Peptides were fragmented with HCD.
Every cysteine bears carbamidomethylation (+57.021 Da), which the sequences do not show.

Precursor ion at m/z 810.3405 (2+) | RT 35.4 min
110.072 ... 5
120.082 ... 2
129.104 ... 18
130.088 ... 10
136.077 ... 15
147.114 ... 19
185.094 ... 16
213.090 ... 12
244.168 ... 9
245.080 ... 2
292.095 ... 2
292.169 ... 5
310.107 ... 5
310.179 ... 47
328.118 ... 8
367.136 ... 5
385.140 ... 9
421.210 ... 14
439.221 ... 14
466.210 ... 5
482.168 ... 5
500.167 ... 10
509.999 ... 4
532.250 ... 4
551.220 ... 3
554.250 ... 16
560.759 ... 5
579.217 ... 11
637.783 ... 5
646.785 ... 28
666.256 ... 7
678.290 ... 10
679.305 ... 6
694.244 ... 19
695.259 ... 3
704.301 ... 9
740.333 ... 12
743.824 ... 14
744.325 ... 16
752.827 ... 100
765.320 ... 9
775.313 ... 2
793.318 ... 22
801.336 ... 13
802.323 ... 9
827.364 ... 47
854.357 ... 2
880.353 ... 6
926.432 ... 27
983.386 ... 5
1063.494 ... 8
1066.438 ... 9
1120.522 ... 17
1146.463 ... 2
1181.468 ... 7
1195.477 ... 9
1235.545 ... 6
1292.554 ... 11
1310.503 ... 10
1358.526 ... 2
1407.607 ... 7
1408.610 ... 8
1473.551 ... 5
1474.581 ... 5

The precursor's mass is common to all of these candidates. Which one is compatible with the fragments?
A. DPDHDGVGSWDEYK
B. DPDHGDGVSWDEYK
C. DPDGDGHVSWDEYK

Answer: C

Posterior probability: 0.99
Peak assignments:
  110.072 Imm-H
  129.104 y1-H2O
  130.088 y1-NH3
  136.077 Imm-Y
  147.114 y1
  185.094 a2
  213.090 b2
  245.080 internal DE
  292.169 y2-H2O
  310.107 b3-H2O
  310.179 y2
  328.118 b3
  367.136 internal GDGH
  385.140 b4
  421.210 y3-H2O
  439.221 y3
  500.167 b5
  532.250 y8++
  554.250 y4
  560.759 y9++
  579.217 internal PDGDGH
  637.783 y11-H2O++
  646.785 y11++
  666.256 a7
  694.244 b7
  704.301 y12++
  740.333 y5
  743.824 y13-H2O++
  744.325 y13-H2O++ 13C
  752.827 y13++
  765.320 a8
  775.313 b8-H2O
  793.318 b8
  801.336 p-H2O++
  827.364 y6
  880.353 b9
  926.432 y7
  1063.494 y8
  1066.438 b10
  1120.522 y9
  1181.468 b11
  1235.545 y10
  1292.554 y11
  1310.503 b12
  1407.607 y12
  1408.610 y12 13C
  1473.551 b13